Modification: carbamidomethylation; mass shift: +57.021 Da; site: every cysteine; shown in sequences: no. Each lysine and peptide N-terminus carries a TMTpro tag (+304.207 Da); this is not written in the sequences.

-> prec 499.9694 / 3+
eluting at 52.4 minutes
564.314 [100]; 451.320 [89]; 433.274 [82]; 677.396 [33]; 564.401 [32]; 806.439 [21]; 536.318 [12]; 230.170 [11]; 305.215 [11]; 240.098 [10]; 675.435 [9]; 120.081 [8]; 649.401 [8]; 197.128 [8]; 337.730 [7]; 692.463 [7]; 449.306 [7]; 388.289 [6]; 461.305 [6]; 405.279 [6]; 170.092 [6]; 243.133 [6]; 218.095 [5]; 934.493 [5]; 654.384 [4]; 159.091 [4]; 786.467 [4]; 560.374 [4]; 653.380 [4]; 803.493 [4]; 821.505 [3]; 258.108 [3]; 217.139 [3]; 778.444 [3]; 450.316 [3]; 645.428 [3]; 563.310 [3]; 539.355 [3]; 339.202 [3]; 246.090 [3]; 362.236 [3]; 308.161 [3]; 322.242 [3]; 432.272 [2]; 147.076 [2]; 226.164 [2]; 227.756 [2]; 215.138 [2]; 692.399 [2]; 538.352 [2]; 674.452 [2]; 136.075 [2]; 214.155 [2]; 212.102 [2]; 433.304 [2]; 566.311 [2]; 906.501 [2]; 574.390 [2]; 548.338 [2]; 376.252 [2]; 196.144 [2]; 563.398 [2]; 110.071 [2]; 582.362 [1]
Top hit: QMLEQLK (prob. 90%) or QMIEQLK (prob. 5%)
Chemical formula: C54[13C]14H118N12[15N]4O18S
Theoretical neutral mass: 1496.8882 Da
Fragment assignments (first sequence):
564.314 [100] = b2+; 451.320 [89] = y1+; 433.274 [82] = b1+; 677.396 [33] = b3+; 564.401 [32] = y2+; 806.439 [21] = b4+; 536.318 [12] = a2+; 230.170 [11] = n/a; 305.215 [11] = tag ion; 240.098 [10] = EQ-H2O internal; 675.435 [9] = y3-NH3+; 120.081 [8] = n/a; 649.401 [8] = a3+; 197.128 [8] = n/a; 337.730 [7] = n/a; 692.463 [7] = y3+; 449.306 [7] = n/a; 388.289 [6] = n/a; 461.305 [6] = n/a; 405.279 [6] = a1+; 170.092 [6] = n/a; 243.133 [6] = LE internal; 218.095 [5] = n/a; 934.493 [5] = b5+; 654.384 [4] = n/a; 159.091 [4] = n/a; 786.467 [4] = n/a; 560.374 [4] = n/a; 653.380 [4] = n/a; 803.493 [4] = y4-H2O+; 821.505 [3] = y4+; 258.108 [3] = EQ internal; 217.139 [3] = n/a; 778.444 [3] = a4+; 450.316 [3] = n/a; 645.428 [3] = n/a; 563.310 [3] = n/a; 539.355 [3] = n/a; 339.202 [3] = n/a; 246.090 [3] = n/a; 362.236 [3] = n/a; 308.161 [3] = n/a; 322.242 [3] = n/a; 432.272 [2] = n/a; 147.076 [2] = n/a; 226.164 [2] = y1++; 227.756 [2] = n/a; 215.138 [2] = LE-CO internal; 692.399 [2] = n/a; 538.352 [2] = n/a; 674.452 [2] = y3-H2O+; 136.075 [2] = n/a; 214.155 [2] = n/a; 212.102 [2] = n/a; 433.304 [2] = n/a; 566.311 [2] = n/a; 906.501 [2] = a5+; 574.390 [2] = n/a; 548.338 [2] = n/a; 376.252 [2] = n/a; 196.144 [2] = n/a; 563.398 [2] = n/a; 110.071 [2] = n/a; 582.362 [1] = n/a

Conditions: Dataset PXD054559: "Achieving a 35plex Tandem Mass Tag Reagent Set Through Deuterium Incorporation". Organism: Homo sapiens. Experimental condition: material: cells. Enzyme used for proteolysis: trypsin. The spectra were recorded with HCD fragmentation.